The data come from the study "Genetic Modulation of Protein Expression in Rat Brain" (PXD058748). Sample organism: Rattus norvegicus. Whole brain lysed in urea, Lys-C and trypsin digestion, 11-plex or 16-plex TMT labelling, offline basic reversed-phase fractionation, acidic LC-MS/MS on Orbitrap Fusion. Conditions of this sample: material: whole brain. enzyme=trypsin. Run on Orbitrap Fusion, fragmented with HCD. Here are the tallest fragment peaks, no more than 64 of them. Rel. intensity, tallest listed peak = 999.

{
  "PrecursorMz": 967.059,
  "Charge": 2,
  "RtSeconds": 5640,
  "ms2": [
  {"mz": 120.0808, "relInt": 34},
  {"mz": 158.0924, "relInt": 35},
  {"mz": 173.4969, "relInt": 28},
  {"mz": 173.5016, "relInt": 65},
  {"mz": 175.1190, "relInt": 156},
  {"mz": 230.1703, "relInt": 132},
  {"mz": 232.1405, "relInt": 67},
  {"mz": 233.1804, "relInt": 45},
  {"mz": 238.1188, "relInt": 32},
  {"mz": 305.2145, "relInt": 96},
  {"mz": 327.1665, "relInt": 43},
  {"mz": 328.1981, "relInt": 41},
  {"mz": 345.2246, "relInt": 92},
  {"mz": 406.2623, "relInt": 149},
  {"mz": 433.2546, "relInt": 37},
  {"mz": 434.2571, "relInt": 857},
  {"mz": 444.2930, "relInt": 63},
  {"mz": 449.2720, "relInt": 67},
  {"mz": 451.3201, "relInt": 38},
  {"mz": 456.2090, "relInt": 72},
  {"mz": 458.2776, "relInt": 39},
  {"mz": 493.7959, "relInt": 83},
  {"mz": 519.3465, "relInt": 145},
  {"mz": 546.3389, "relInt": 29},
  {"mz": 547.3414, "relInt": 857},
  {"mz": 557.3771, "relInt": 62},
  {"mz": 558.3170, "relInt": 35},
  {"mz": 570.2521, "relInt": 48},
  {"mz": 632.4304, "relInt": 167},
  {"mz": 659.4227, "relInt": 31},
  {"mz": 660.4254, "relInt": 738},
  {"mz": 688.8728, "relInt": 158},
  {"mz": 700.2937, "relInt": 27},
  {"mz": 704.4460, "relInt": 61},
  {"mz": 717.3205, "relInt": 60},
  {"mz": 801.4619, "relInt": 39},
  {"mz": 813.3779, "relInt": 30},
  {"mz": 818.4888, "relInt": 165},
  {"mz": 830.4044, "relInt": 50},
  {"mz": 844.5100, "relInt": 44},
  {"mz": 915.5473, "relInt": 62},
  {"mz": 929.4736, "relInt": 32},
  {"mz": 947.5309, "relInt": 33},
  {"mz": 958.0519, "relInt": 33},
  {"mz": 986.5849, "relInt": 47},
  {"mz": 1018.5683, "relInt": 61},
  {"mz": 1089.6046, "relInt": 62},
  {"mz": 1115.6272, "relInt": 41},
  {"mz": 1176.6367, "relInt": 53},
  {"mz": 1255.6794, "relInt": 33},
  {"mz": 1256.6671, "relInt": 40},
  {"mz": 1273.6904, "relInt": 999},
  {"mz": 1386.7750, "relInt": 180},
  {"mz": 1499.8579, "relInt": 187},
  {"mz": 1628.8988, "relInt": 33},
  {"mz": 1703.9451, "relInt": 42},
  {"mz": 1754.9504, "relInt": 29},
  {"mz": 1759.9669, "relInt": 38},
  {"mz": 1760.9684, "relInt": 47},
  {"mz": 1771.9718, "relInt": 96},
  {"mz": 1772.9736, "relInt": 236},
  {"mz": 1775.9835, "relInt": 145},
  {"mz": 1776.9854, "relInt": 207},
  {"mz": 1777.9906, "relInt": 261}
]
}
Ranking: {"(+304.21)-ELLPSAAENFLVLGR": "firm, 99%"}
Mods: a TMTpro tag on the N-terminus; Formula: C82[13C]7H146N20[15N]2O25; Matched intensity: 73%; Backbone bonds with an ion: 14 of 14; Protein match: IQ calmodulin-binding motif-containing protein 1 (Iqcb1, A0A8I5ZLP5); Residues: 106-120; Protein's organism: Rattus norvegicus; Precursor neutral mass: 1932.103 Da; Order not shown by the fragments: none
Explained peaks: 1273.6904 = y12, 434.2571 = b1, 547.3414 = b2, 660.4254 = b3, 1499.8579 = y14, 1386.7750 = y13, 632.4304 = a3, 818.4888 = y7, 175.1190 = y1, 406.2623 = a1, 519.3465 = a2, 305.2145 = intact tag, 345.2246 = y3, 456.2090 = PSAAE internal, 232.1405 = y2, 444.2930 = y4, 915.5473 = b6, 557.3771 = y5, 1089.6046 = y10, 704.4460 = y6, 1018.5683 = y9, 1176.6367 = y11, 570.2521 = PSAAEN internal, 986.5849 = b7, 844.5100 = b5, 327.1665 = PSAA internal, 1115.6272 = b8, 328.1981 = y3-NH3, 1256.6671 = y12-NH3, 801.4619 = y7-NH3, 158.0924 = y1-NH3, 120.0808 = Imm-F, 947.5309 = y8, 1255.6794 = y12-H2O, 958.0519 = prec-H2O++